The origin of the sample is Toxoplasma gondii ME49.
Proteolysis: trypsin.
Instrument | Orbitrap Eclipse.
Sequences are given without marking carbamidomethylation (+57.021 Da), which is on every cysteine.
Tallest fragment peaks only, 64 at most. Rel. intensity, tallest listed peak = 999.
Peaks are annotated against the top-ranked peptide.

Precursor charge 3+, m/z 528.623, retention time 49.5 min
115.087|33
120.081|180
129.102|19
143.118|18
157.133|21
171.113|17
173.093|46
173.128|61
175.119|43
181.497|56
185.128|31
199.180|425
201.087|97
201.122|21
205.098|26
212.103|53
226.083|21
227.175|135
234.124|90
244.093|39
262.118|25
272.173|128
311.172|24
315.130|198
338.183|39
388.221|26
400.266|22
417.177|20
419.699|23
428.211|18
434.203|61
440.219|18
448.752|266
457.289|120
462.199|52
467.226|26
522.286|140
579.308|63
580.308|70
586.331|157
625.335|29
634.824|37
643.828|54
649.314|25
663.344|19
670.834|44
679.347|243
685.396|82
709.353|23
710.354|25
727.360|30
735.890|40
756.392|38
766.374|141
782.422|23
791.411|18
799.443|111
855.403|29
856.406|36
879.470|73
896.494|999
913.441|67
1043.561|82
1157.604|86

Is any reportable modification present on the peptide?
No, none.

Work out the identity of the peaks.
immonium F (120.081); internal IA-CO (157.133); internal AE-CO (173.093); y1 (175.119); internal IA (185.128); a2 (199.180); internal AE (201.087); internal PN (212.103); internal EN-H2O (226.083); b2 (227.175); internal NF-CO (234.124); internal EN (244.093); internal NF (262.118); y2 (272.173); internal PNV (311.172); internal AEN (315.130); y3 (400.266); internal IAEN (428.211); y8^2 (448.752); y4 (457.289); internal AENF (462.199); y9^2 (522.286); y10^2 (579.308); y5 (586.331); internal PNVEGK (625.335); y11-H2O^2 (634.824); y11^2 (643.828); y12-NH3^2 (670.834); y12^2 (679.347); y6 (685.396); y13^2 (735.890); y7-NH3 (782.422); y7 (799.443); y8-NH3 (879.470); y8 (896.494); y9 (1043.561); y10 (1157.604)

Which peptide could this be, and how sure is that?
1. IIAENFPNVEGKPR	99%

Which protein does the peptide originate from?
NADH:ubiquinone reductase (non-electrogenic) (TGME49_288830, S8EWS1), residues 434 to 447.

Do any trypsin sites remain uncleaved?
None.

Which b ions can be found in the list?
b2.

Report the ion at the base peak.
The peak at m/z 896.494 is y8: the last 8 residues (PNVEGKPR), charge 1+.